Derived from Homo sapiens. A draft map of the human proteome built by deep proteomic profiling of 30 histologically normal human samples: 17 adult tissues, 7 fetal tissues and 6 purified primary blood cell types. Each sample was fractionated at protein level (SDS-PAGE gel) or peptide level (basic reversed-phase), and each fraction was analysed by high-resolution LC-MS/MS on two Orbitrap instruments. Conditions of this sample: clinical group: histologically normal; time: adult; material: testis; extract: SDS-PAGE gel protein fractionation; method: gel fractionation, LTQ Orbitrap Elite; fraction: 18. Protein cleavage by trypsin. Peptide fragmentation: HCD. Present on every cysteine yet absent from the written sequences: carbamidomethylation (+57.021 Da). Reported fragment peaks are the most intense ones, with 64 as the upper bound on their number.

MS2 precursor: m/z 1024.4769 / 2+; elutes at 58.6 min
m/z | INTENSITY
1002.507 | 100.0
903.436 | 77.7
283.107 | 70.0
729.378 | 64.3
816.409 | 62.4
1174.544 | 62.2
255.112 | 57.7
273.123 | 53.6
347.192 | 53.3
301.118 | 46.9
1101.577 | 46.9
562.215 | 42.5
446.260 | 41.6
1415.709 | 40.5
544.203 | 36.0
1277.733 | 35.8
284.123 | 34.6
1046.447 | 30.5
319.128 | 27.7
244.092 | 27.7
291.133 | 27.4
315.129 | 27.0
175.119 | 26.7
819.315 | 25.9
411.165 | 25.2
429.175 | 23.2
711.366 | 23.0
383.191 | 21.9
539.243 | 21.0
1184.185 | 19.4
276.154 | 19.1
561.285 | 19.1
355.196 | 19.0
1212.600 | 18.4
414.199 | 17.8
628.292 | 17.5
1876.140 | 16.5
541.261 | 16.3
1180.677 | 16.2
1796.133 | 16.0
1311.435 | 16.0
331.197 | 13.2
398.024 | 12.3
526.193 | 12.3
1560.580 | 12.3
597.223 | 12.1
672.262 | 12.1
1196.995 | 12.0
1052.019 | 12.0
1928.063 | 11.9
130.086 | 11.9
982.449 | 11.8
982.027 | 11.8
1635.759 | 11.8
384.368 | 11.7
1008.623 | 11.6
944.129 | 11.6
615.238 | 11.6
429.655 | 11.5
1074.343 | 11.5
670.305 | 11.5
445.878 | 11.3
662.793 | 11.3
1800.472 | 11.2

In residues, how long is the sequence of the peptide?
A total of 19 residues.

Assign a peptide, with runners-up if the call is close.
- [Acetyl]-EFQDAGEQVVSSPADVAEK - 99%

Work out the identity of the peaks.
  276.154 y2+
  347.192 y3+
  446.260 y4+
  561.285 y5+
  729.378 y7+
  816.409 y8+
  903.436 y9+
  1002.507 y10+
  1101.577 y11+
  1415.709 y14+
  319.128 b2+
  562.215 b4+
  819.315 b7+
  1046.447 b9+
  130.086 y1-NH3+
  711.366 y7-H2O+
  1212.600 y12-NH3+
  301.118 b2-H2O+
  429.175 b3-H2O+
  544.203 b4-H2O+
  615.238 b5-H2O+
  672.262 b6-H2O+
  291.133 a2+
  244.092 internal-QD
  284.123 internal-PAD
  315.129 internal-QDA
  383.191 internal-PADV
  414.199 internal-GEQV

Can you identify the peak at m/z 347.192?
You are looking at y3+ at m/z 347.192, which corresponds to the last 3 residues (AEK), charge 1+.